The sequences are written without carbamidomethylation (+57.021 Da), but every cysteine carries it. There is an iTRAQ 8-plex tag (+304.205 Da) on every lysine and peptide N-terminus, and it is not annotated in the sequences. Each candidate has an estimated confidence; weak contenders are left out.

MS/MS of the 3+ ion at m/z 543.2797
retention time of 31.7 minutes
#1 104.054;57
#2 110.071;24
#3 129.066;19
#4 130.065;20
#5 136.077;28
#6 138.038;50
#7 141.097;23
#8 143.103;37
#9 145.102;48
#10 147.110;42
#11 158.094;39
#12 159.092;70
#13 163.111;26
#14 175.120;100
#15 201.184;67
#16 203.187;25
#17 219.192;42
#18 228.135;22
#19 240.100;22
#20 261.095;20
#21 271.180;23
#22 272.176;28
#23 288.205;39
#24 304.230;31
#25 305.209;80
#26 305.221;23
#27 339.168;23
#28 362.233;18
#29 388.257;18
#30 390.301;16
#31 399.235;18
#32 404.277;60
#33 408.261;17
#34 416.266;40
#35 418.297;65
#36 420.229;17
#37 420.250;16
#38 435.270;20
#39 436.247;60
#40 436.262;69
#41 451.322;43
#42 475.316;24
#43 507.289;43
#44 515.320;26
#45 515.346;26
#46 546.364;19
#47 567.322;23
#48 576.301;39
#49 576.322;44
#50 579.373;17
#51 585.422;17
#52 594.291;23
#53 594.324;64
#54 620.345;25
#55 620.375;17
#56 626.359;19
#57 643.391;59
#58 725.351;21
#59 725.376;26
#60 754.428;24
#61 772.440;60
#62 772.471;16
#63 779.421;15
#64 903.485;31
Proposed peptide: MASMMEQVQIR [0.99]
Formula: C60[13C]7H118N19[15N]O20S3; Intensity explained: 36%; Backbone bonds with an ion: 10 of 10; Neutral mass: 1626.817 Da
Assigned peaks:
m/z 104.05: immonium M
m/z 158.09: y1-NH3
m/z 175.12: y1
m/z 271.18: y2-NH3
m/z 288.21: y2
m/z 399.24: y3-NH3
m/z 408.26: a1
m/z 416.27: y3
m/z 436.25: b1
m/z 507.29: b2
m/z 515.32: y4
m/z 576.32: b3-H2O
m/z 594.32: b3
m/z 626.36: y5-NH3
m/z 643.39: y5
m/z 725.35: b4
m/z 754.43: y6-H2O
m/z 772.44: y6
m/z 903.49: y7

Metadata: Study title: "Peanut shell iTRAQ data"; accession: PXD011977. Species: Arachis hypogaea. Sample details: run type: fraction series; material: shell; extract: high-pH reversed-phase peptide fraction; itraq channels: mixed treatment conditions. Proteins were subjected to digestion with trypsin. The mass spectrometer used for acquisition was TripleTOF 5600.